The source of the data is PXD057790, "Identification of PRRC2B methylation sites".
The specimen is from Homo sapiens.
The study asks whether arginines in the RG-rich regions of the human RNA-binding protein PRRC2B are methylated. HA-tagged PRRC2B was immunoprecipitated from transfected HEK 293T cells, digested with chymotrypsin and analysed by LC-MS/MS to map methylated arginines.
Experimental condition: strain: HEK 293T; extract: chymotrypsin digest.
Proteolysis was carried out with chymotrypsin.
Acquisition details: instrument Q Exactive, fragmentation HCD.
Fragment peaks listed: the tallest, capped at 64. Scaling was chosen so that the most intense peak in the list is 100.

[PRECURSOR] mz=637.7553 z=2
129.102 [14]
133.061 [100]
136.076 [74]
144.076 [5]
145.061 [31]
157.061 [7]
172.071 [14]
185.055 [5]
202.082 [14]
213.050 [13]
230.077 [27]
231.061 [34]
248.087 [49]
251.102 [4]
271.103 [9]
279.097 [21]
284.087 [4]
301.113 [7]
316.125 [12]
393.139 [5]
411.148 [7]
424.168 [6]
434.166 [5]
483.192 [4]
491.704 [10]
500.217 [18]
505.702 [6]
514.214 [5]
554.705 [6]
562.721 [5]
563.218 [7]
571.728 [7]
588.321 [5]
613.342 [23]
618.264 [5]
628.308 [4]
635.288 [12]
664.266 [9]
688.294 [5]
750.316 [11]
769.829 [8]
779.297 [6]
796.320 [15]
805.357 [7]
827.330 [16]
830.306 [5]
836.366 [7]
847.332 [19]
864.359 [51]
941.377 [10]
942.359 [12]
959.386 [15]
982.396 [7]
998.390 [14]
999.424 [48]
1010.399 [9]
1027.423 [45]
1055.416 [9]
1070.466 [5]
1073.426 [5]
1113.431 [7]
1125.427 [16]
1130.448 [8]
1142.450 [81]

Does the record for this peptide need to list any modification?
Nope.

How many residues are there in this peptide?
The peptide has 11 residues.

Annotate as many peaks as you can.
133.061 = y1 +N | 248.087 = y2 +D | 411.148 = y3 +Y | 796.320 = y6 +RDN | 959.386 = y7 +Y | 1073.426 = y8 +N | 1130.448 = y9 +G | 145.061 = b2 +SG | 202.082 = b3 +G | 316.125 = b4 +N | 635.288 = b6 +YR | 750.316 = b7 +D | 864.359 = b8 +N | 1027.423 = b9 +Y | 514.214 = b9(2+) | 1142.450 = b10 +D | 571.728 = b10(2+) | 230.077 = y2-H2O | 231.061 = y2-NH3 | 393.139 = y3-H2O | 779.297 = y6-NH3 | 941.377 = y7-H2O | 942.359 = y7-NH3 | 1055.416 = y8-H2O | 1113.431 = y9-NH3 | 618.264 = b6-NH3 | 847.332 = b8-NH3 | 424.168 = b8-NH3(2+) | 1010.399 = b9-NH3 | 505.702 = b9-NH3(2+) | 1125.427 = b10-NH3 | 562.721 = b10-H2O(2+) | 563.218 = b10-NH3(2+) | 836.366 = a8 | 999.424 = a9 | 144.076 = int(GN-CO) | 172.071 = int(GN) | 251.102 = int(YD-CO) | 279.097 = int(YD) | 136.076 = Imm-Y

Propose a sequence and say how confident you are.
1) SGGNYRDNYDN | 0.99

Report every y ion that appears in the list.
y1, y2, y3, y6, y7, y8 and y9.

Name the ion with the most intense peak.
Peak at m/z 133.061, assigned y1: the last residue (N), charge 1+.

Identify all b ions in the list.
b2, b3, b4, b6, b7, b8, b9 and b10.

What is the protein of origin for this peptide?
RNA-binding protein 3 (RBM3, P98179), residues 147 to 157.